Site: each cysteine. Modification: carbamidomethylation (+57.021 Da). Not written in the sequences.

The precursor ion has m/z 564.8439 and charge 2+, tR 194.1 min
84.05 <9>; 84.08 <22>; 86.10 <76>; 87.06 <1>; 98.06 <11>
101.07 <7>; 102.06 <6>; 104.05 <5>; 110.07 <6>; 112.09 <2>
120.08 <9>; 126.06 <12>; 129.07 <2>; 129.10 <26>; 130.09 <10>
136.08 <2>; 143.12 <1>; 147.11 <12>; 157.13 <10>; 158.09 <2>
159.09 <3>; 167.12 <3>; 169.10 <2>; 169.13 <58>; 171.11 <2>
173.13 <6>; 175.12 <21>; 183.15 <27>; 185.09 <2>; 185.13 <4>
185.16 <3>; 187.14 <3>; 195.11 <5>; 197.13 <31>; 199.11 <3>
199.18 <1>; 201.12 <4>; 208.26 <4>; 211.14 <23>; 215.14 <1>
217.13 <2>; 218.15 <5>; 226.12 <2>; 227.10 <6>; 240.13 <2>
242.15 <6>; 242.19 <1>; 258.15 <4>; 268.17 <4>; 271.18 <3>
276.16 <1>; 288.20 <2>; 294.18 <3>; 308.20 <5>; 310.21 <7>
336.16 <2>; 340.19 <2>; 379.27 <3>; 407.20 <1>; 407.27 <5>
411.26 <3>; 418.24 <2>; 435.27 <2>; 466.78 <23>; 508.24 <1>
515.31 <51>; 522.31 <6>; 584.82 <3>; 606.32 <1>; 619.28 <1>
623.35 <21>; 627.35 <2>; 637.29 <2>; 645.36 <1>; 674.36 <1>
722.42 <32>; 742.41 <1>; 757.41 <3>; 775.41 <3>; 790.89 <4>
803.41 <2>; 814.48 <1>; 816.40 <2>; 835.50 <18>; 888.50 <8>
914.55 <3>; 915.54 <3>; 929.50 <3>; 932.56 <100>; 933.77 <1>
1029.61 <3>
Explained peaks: y1 = 175.12 | y2 = 288.20 | y3 = 435.27 | y4 = 522.31 | y5 = 623.35 | y6 = 722.42 | y7 = 835.50 | y8 = 932.56 | y8++ = 466.78 | y9 = 1029.61 | y9++ = 515.31 | b2 = 197.13 | b3 = 294.18 | b4 = 407.27 | y1-NH3 = 158.09 | y2-NH3 = 271.18 | y3-NH3 = 418.24 | y5-NH3 = 606.32 | y8-H2O = 914.55 | y8-NH3 = 915.54 | a2 = 169.13 | a4 = 379.27 | int(PP-CO) = 167.12 | int(VT-CO) = 173.13 | int(PL-CO) = 183.15 | int(PP) = 195.11 | int(VT) = 201.12 | int(PL) = 211.14 | int(PPL) = 308.20 | int(PLV) = 310.21 | int(TSF) = 336.16 | int(PLVT) = 411.26 | int(PLVTSF) = 645.36 | imm. L/I = 86.10 | imm. R-NH3 = 112.09 | imm. F = 120.08
Potential peptides:
- VPPLVTSFIR: 0.99
Elemental formula: C54H89N13O13
Matched intensity: 70%
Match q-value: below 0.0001
Protein: Glutathione-dependent dehydroascorbate reductase (GSTO1, A0ABI7VZF3)
Organism: Felis catus

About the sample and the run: The sample under study is from Felis catus. Sample details: material: brain tissue; health: healthy. Proteins were digested with trypsin. Run on Q Exactive HF, fragmented with HCD.